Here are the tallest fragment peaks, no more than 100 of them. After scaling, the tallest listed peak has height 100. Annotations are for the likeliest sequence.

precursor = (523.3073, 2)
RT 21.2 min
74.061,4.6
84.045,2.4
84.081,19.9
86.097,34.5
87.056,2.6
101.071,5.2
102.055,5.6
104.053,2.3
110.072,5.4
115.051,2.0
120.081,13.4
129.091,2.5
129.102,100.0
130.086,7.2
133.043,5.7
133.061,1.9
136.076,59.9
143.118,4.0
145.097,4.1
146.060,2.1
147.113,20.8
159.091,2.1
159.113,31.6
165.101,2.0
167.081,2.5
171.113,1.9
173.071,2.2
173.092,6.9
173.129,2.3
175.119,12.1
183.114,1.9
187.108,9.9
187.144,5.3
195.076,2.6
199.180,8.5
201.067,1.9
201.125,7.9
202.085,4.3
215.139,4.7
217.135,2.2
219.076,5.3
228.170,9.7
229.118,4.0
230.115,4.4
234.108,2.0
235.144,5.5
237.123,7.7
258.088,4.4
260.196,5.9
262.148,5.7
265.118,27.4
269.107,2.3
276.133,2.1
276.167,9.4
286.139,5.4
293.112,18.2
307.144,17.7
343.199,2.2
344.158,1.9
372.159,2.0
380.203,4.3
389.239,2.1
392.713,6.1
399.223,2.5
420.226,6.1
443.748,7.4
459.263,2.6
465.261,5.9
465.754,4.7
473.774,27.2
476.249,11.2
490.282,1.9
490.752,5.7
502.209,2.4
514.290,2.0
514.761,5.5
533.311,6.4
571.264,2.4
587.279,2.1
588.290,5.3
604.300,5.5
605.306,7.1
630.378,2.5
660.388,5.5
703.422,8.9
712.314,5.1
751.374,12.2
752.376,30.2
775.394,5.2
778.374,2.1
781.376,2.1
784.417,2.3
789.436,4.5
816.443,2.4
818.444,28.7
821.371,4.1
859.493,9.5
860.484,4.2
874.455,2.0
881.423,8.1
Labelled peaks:
84.081: immonium K-NH3
86.097: immonium L/I
129.102: y1-H2O
130.086: y1-NH3
133.043: immonium C(cam)
147.113: y1
228.170: b2
286.139: internal DGI
307.144: y2
343.199: b3
399.223: internal DGIL
420.226: y3
465.261: y8-NH3++
473.774: y8++
533.311: y4
703.422: y6
818.444: y7
Best match: VKDGILLC[+57.0215]K
Confidence in the match: high
Elemental formula: C46H84N12O13S | Calculated mass: 1044.6002 Da | Precursor mass error: -0.1 ppm | Cleavages seen: 7 of 8 | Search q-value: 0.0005

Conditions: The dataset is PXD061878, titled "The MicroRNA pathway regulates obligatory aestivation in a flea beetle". The specimen is from Psylliodes chrysocephalus. The study asks whether the microRNA pathway regulates obligatory summer dormancy (aestivation) in the cabbage stem flea beetle. Female adults fed dsRNA against Dicer-1 and Drosha, or control dsRNA against GFP, were sampled before aestivation (5 days) and during aestivation (15 days), with controls also at 30 days. Whole-body proteomes were compared by label-free quantification. Conditions of this sample: material: whole body, adult females (pool of 4). Enzymatic digestion was performed using trypsin. Instrument and fragmentation method: Q Exactive, HCD.